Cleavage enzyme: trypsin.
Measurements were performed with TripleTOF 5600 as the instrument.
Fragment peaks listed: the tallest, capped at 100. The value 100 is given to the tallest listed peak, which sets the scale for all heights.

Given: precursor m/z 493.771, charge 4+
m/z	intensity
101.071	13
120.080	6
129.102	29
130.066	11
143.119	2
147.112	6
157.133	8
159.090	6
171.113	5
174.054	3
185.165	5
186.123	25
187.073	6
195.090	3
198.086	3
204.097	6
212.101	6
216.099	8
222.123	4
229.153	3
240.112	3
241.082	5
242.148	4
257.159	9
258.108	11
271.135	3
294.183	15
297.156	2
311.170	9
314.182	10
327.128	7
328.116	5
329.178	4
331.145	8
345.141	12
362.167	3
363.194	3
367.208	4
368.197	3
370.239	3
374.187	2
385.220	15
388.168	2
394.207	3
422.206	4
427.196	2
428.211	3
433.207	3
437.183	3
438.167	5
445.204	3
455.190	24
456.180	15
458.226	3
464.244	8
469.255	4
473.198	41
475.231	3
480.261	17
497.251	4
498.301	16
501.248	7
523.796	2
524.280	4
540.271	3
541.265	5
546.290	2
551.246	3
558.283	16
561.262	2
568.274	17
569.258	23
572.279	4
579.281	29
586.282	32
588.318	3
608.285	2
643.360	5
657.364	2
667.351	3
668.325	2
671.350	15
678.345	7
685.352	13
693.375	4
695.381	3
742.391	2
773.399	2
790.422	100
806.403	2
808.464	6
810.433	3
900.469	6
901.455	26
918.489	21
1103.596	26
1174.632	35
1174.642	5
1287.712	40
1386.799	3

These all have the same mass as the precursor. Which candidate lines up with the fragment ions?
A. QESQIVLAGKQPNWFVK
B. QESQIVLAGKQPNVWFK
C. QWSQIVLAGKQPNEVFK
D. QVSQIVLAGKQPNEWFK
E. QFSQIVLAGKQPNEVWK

Choice B (QESQIVLAGKQPNVWFK). Matched b and y ions: 14 for A, 16 for B, 4 for C, 3 for D and 2 for E.

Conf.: 0.99
Annotation:
mz,ion
101.071,a(1)
120.080,imm(F)
129.102,y(1)-H2O
147.112,y(1)
159.090,imm(W)
186.123,GK internal
198.086,SQ-H2O internal
212.101,PN internal
216.099,SQ internal
241.082,b(2)-NH3
242.148,QI internal
257.159,KQ internal
258.108,b(2)
294.183,y(2)
311.170,PNV internal
314.182,GKQ internal
327.128,b(3)-H2O
328.116,b(3)-NH3
345.141,b(3)
385.220,AGKQ internal
445.204,a(4)
455.190,b(4)-H2O
456.180,b(4)-NH3
458.226,ESQI internal
473.198,b(4)
480.261,y(3)
497.251,PNVW internal
523.796,y(8)++
568.274,b(5)-H2O
569.258,b(5)-NH3
586.282,b(5)
667.351,b(6)-H2O
668.325,b(6)-NH3
685.352,b(6)
693.375,y(5)
773.399,y(6)-NH3
790.422,y(6)
901.455,y(7)-NH3
918.489,y(7)
1103.596,y(9)
1174.632,y(10)
1287.712,y(11)
1386.799,y(12)